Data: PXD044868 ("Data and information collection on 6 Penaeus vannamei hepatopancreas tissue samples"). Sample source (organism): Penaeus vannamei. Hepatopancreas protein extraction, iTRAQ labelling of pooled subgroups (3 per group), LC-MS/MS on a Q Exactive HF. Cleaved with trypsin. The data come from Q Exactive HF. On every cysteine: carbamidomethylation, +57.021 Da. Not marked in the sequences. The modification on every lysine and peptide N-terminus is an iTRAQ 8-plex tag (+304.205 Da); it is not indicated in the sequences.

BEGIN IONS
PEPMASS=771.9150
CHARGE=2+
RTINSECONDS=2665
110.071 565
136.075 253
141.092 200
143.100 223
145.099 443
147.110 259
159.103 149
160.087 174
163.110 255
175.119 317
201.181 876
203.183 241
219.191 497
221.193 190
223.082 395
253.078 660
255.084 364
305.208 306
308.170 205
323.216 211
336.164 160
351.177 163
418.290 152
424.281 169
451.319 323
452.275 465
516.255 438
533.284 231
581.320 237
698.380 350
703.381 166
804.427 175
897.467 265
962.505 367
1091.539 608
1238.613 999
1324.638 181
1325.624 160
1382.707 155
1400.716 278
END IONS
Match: FESATGLPNRF
Conf.: 50%
Runners-up: FESATGIPNRF - 50%
Leucine and isoleucine cannot be told apart here.
Peak annotations (best match):
ion	m/z
cleaved tag	305.208
a1	424.281
b1	452.275
y4-NH3	516.255
y4	533.284
b2	581.320
y6	703.381
y7	804.427
b6	897.467
y9	962.505
y10	1091.539